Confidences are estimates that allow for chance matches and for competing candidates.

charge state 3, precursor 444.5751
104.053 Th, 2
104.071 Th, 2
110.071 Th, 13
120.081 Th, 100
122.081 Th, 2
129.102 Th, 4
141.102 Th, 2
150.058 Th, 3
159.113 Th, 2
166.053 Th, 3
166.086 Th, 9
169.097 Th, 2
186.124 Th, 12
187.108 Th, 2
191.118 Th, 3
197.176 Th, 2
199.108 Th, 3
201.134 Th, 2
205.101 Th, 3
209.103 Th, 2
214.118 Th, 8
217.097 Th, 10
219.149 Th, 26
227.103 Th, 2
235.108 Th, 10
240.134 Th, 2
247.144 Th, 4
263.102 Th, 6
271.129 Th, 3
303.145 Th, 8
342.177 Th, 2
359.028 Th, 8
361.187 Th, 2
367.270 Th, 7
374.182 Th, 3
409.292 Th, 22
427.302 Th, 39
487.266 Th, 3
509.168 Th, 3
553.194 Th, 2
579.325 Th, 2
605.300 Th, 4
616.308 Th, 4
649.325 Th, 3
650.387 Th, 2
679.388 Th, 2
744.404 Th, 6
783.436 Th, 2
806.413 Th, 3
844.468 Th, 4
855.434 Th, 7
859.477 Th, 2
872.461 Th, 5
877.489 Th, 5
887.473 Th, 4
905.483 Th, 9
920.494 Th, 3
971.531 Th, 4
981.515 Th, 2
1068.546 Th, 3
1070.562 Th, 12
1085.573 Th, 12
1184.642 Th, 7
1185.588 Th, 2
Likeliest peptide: FVNVQKELAHF
Posterior probability: 99%
Modifications: none
Precursor mass error: +0.1 ppm
Explained intensity: 53%
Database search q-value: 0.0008
Neutral mass: 1330.703 Da
Residues whose order the peaks leave open: none
Ion assignments:
Imm-H: 110.071
Imm-F: 120.081
y1: 166.086
internal-VN-CO: 186.124
internal-AH: 209.103
internal-VN: 214.118
a2: 219.149
b2: 247.144
y2: 303.145
internal-NVQ: 342.177
b3: 361.187
y3: 374.182
y4: 487.266
y5: 616.308
y6: 744.404
y7-NH3: 855.434
y7: 872.461
y8: 971.531
y9-NH3: 1068.546
y9: 1085.573
y10: 1184.642

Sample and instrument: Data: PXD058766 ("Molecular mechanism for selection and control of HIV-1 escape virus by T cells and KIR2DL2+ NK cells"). The study covers Homo sapiens and Human immunodeficiency virus 1. Recorded for this sample: strain: CD4.221-C*12:02; material: B lymphoblastoid cells; treatment: HIV-1 NL4-3 PolV472A infection; genotype: virus Pol V472A mutant; time: 3 days post infection; extract: HLA class I peptides (W6/32 immunoprecipitation); fraction: odd fraction pool. The peptides were measured without protease digestion. The spectra were recorded on Q Exactive HF.